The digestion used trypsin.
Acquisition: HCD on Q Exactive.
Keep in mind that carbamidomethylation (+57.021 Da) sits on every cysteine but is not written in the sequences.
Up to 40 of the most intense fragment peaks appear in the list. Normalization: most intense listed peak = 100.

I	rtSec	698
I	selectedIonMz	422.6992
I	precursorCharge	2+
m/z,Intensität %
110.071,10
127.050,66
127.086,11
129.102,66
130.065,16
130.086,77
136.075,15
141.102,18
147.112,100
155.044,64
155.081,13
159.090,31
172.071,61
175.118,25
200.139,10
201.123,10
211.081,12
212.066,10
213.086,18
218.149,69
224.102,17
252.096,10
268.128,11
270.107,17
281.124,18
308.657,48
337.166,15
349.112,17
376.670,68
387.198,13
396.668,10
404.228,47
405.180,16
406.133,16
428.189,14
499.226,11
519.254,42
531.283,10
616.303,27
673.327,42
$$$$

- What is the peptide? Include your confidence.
  #1 GNGPDWAK (prob. 0.99)

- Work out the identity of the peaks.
  147.112 y(1), 218.149 y(2), 404.228 y(3), 519.254 y(4), 616.303 y(5), 308.657 y(5) 2+, 673.327 y(6), 337.166 y(6) 2+, 172.071 b(2), 129.102 y(1)-H2O, 130.086 y(1)-NH3, 200.139 y(2)-H2O, 201.123 y(2)-NH3, 387.198 y(3)-NH3, 155.044 b(2)-NH3, 211.081 b(3)-H2O, 212.066 b(3)-NH3, 127.086 internal-GP-CO, 155.081 internal-GP, 213.086 internal-PD, 270.107 internal-GPD, 159.090 Imm-W